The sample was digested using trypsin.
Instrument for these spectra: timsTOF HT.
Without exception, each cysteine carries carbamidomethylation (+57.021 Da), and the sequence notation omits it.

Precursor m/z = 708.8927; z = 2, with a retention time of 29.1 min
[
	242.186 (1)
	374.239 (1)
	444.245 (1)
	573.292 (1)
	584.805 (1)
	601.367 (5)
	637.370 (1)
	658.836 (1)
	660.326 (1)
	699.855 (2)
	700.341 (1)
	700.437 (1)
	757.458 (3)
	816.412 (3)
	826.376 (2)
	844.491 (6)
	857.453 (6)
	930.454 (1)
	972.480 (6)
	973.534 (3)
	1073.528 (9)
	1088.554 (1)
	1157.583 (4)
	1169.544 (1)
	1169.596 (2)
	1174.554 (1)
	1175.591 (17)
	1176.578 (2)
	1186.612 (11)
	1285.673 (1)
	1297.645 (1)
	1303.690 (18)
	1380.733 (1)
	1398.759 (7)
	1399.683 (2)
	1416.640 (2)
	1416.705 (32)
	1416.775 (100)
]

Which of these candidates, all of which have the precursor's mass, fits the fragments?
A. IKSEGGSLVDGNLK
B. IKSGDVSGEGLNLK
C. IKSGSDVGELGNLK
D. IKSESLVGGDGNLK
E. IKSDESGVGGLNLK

IKSDESGVGGLNLK, labeled E. The b and y ions that match come to 6 for A, 7 for B, 6 for C, 8 for D and 16 for E.

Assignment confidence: almost certain, 99%
Labelled peaks:
  1416.78 precursor
  1303.69 y13
  1175.59 y12
  844.49 y9
  601.37 y6
  1157.58 b12
  816.41 b8
  973.53 y10
  757.46 y8
  573.29 b5
  374.24 y3
  930.45 b10
  1285.67 y13-H2O
  1088.55 y11
  660.33 b6
  700.44 y7
  444.25 b4
  242.19 b2
Likely interfering peptide: TELTDGYNKFTK, 2+, precursor 708.86. Ions: y5 637.37, y7 857.45, y8 972.48, y9 1073.53, b10 1169.54, y10 1186.61